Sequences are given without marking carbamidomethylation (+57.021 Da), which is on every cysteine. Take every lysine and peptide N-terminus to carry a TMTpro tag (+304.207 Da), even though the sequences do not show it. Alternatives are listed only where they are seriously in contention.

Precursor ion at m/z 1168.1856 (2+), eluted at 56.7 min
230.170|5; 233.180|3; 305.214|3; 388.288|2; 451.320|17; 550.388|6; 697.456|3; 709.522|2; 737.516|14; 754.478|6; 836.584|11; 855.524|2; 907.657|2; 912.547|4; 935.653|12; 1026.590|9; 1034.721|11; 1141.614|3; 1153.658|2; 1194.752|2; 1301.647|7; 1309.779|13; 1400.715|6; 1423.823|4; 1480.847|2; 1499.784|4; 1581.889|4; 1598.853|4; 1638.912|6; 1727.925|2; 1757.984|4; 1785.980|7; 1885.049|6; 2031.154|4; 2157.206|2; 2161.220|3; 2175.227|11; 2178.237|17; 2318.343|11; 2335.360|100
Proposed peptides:
#1 KVVVCDNGTGFVK (confidence 0.99)
Modifications: only the fixed ones
Chemical formula: C86[13C]21H178N20[15N]6O28S
Calculated monoisotopic mass: 2334.3551 Da
Backbone bonds with an ion: 12 of 12
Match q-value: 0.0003
Taxon: Rattus norvegicus
Neutral mass: 2334.357 Da
What each peak is:
cleaved tag 305.214
y1 451.320
y2 550.388
y3 697.456
a1 709.522
b1 737.516
y4 754.478
b2 836.584
y5 855.524
a3 907.657
y6 912.547
b3 935.653
y7 1026.590
b4 1034.721
y8 1141.614
b5 1194.752
y9 1301.647
b6 1309.779
y10 1400.715
b7 1423.823
b8 1480.847
y11 1499.784
b9 1581.889
y12 1598.853
b10 1638.912
a11 1757.984
b11 1785.980
b12 1885.049
precursor 2335.360

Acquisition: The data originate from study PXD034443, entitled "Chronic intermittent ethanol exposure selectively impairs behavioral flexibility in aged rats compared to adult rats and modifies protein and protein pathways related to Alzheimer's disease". Biological source: Rattus norvegicus. Hippocampus homogenized in 8 M urea/HEPES by sonication, reduced with TCEP, alkylated with iodoacetamide, trypsin digested; TMTpro labelled, fractionated, phosphopeptides enriched for phospho runs; analysed on Q Exactive HF. Sample details: material: hippocampus; time: aged (70 weeks old at start); tmt mix: ethanol gavage and water gavage rats; fraction: 15. Digestion was done with trypsin. Data acquired on Q Exactive HF.